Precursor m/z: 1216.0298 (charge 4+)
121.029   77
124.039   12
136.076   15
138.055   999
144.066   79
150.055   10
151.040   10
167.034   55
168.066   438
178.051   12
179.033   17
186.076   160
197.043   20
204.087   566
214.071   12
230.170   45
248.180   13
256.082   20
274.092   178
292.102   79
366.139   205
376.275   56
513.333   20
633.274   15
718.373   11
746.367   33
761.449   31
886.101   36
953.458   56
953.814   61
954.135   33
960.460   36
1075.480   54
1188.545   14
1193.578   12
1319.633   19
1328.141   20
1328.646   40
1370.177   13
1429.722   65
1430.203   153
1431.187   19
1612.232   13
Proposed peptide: (tmt)-DQC(cam)IVDDITYNVN(HexNAc4Hex5NeuAc2)DTFHK(tmt) selected as M+1
ID confidence: 90%
PTMs: a TMT 6/10/11-plex tag on the N-terminus, carbamidomethylation on C3, an N-glycan of composition HexNAc4Hex5NeuAc2 on N13 and a TMT 6/10/11-plex tag on K18
Elemental formula: C194[13C]8H317N33[15N]2O99S
Bonds covered: 6 of 17
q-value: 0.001
From protein: Fibronectin (FN1, A0ABI7ZUC0)
Observed mass: 4860.090 Da (M+1 peak)
Order not fixed by the main ion series: D1-I4, V5-D6, I8-D14, T15-F16
Assigned peaks: 138.055: HexNAc fragment oxonium, 204.087: HexNAc oxonium, 168.066: HexNAc-2H2O oxonium, 366.139: HexHexNAc oxonium, 274.092: NeuAc-H2O oxonium, 186.076: HexNAc-H2O oxonium, 144.066: HexNAc fragment oxonium, 292.102: NeuAc oxonium, 376.275: y1, 953.458: Y1+++, 1075.480: b7, 230.170: whole tag, 1328.646: Y0++ isotope, 960.460: b6, 746.367: b4, 761.449: y4, 1328.141: Y0++, 513.333: y2, 136.076: imm. Y, 718.373: a4

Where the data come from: The sample was sourced from Felis catus. Sample conditions: material: serum. Digestion was done with trypsin. Data acquired on Q Exactive.